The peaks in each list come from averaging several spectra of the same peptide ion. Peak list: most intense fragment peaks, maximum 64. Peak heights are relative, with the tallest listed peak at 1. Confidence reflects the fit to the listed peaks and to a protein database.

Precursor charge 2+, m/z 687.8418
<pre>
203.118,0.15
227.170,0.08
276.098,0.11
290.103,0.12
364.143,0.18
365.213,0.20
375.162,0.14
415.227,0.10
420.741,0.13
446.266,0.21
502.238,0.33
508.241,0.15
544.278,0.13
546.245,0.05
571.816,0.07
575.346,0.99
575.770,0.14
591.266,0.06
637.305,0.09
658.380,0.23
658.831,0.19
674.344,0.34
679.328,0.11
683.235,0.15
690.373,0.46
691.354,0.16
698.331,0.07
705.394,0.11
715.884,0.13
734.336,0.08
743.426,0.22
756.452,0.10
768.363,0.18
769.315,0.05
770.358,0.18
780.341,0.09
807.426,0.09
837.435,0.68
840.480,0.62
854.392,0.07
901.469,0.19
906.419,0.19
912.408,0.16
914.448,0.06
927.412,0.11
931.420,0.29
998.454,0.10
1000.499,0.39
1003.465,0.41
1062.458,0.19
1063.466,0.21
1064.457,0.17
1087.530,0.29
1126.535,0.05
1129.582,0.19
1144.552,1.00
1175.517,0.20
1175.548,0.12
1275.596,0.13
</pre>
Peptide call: VMGSYFDPIFAK (high, 99%)
Modified residues: none
Backbone bonds with an ion: 8 of 11
Order not shown by the fragments: P8-I9, F10-K12
Peaks accounted for: 203.118 [a2], 276.098 [int. MGS], 365.213 [y3], 375.162 [b4], 575.346 [y5], 690.373 [y6], 837.435 [y7], 1000.499 [y8], 1087.530 [y9], 1126.535 [y10-H2O], 1144.552 [y10], 1275.596 [y11]

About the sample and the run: The sample comes from Zea mays. For these spectra the fragmentation method was CID.